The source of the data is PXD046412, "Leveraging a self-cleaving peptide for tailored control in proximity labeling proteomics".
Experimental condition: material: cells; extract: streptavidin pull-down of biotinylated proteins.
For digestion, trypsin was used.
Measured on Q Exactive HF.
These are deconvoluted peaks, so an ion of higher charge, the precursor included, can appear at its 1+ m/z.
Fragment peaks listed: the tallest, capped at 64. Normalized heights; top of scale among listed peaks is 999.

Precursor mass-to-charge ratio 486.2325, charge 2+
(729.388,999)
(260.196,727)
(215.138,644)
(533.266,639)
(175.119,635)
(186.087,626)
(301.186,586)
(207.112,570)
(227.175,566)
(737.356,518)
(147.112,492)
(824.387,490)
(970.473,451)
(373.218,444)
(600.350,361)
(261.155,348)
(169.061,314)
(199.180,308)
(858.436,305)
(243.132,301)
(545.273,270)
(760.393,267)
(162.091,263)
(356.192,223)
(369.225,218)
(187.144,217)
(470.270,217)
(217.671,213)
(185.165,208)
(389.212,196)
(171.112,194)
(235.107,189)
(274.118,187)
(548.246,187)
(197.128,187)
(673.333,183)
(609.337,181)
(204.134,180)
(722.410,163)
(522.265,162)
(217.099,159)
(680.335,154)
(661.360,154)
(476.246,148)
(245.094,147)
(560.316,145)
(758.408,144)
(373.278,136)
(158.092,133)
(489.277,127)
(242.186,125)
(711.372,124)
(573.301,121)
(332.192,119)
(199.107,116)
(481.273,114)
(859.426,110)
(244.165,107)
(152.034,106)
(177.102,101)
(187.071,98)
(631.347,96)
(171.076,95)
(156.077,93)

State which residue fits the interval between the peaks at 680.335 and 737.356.
It works out to 57.021, which fits glycine (G) (residue mass 57.021).

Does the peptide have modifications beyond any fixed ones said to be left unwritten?
None to report.

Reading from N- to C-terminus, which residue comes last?
It is lysine (K).

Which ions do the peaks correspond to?
147.112 → y1 +K
204.134 → y2 +G
261.155 → y3 +G
332.192 → y4 +A
389.212 → y5 +G
476.246 → y6 +S
533.266 → y7 +G
680.335 → y8 +F
737.356 → y9 +G
824.387 → y10 +S
235.107 → b2 +FS
217.099 → b2-H2O
274.118 → b3-H2O
207.112 → a2
186.087 → int(GAG)

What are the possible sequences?
FSGFGSGAGGK
Estimated confidence: firm, 99%
Runners-up: none

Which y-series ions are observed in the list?
y1, y2, y3, y4, y5, y6, y7, y8, y9 and y10.

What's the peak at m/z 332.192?
The identity of the m/z 332.192 peak is y4: the last 4 residues (AGGK), charge 1+.

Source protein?
Nuclear pore complex protein Nup50 (NUP50, Q9UKX7), residues 73 to 83.